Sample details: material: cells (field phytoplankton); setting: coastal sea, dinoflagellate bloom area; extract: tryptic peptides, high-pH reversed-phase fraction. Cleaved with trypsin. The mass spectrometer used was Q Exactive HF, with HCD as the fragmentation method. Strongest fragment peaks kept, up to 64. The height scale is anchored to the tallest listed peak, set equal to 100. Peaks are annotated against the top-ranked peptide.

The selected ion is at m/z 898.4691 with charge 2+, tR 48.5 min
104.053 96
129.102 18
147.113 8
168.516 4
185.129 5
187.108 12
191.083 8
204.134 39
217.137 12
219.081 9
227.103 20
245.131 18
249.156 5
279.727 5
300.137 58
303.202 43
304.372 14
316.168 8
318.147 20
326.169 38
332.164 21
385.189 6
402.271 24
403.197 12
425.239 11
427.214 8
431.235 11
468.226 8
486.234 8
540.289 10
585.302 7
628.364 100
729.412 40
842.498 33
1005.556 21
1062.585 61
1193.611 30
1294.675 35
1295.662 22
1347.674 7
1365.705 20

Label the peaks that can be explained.
y6 at 628.364, imm M at 104.053, y10 at 1062.585, b3-H2O at 300.137, y3 at 303.202, y7 at 729.412, y2 at 204.134, int PEV at 326.169, y12 at 1294.675, y8 at 842.498, y11 at 1193.611, y4 at 402.271, y9 at 1005.556, int SML at 332.164, int PE at 227.103, y13 at 1365.705, b3 at 318.147, y1-H2O at 129.102, int ML at 245.131, b2 at 187.108, int SMLA at 403.197, int ML-CO at 217.137, int PEVV at 425.239, b4 at 431.235, int SM at 219.081, int MLA at 316.168, int SM-CO at 191.083, y1 at 147.113, b6-H2O at 585.302, int LA at 185.129

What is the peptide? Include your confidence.
VSMLATMGYITPEVVGK
Match confidence: high

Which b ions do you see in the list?
b2, b3 and b4.

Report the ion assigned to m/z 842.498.
You are looking at y8 at m/z 842.498, which corresponds to the last 8 residues (ITPEVVGK), charge 1+.

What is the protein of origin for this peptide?
Uncharacterized protein (PCOR1329_LOCUS49096, A0ABN9ULF9, Prorocentrum cordatum), residues 424 to 440 (shared; other genes: 3).

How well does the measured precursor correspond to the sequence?
The calculated m/z equals 898.4703; accordingly, the error equals -1.3 ppm.